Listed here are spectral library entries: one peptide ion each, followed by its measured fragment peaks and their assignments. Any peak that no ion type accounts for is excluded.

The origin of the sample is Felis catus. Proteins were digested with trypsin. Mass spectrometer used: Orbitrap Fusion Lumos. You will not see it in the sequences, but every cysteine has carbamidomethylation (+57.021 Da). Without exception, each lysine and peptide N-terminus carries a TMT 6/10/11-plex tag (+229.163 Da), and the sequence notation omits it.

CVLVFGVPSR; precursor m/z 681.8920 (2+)
[120.08,17] <imm F> / [175.12,55] <y1> / [230.17,100] <tag ion> / [342.18,51] <y3-17> / [390.20,45] <b1> /
[489.27,36] <b2> / [602.35,43] <b3> / [662.36,29] <y6> / [701.42,46] <b4> / [743.41,21] <y7-18> /
[761.43,25] <y7> / [848.49,20] <b5> / [874.51,25] <y8> / [905.51,81] <b6> / [973.58,42] <y9> /
[1004.57,38] <b7>
Probability: 0.99

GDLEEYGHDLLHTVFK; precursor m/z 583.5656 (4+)
[102.05,16] <imm E> / [110.07,68] <imm H> / [136.08,33] <imm Y> / [230.17,14] <tag ion> / [310.11,8] <internal GHD> /
[376.27,31] <y1> / [402.22,26] <b2> / [421.76,13] <y5-18^2+> / [423.20,9] <internal GHDL> / [515.30,28] <b3> /
[523.34,100] <y2> / [536.93,7] <b12^3+> / [565.77,9] <b8^2+> / [579.06,11] <precursor-18^4+> / [579.31,10] <precursor-17^4+> /
[592.35,8] <y8-18^2+> / [614.28,7] <b9-18^2+> / [616.35,7] <a4> / [622.41,39] <y3> / [623.28,100] <b9^2+> /
[644.34,43] <b4> / [679.82,61] <b10^2+> / [689.39,9] <y10-18^2+> / [698.40,9] <y10^2+> / [723.46,30] <y4> /
[736.36,33] <b11^2+> / [745.39,11] <a5> / [773.39,59] <b5> / [842.51,11] <y5-18> / [860.52,11] <y5> /
[936.45,10] <b6> / [993.47,21] <b7>
Probability: 0.99

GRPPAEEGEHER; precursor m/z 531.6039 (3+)
[110.07,22] <imm H> / [175.12,66] <y1> / [230.17,31] <tag ion> / [262.16,35] <b3-17^2+> / [419.24,36] <b6^2+> /
[426.27,35] <b2-17> / [441.22,38] <y3> / [483.76,28] <b7^2+> / [525.60,23] <precursor-18^3+> / [525.93,72] <precursor-17^3+> /
[575.76,18] <y10^2+> / [576.80,100] <b9^2+> / [627.28,47] <y5> / [645.32,69] <b10^2+> / [709.85,95] <b11^2+> /
[756.32,26] <y6> / [1150.51,31] <y10>
Probability: 0.99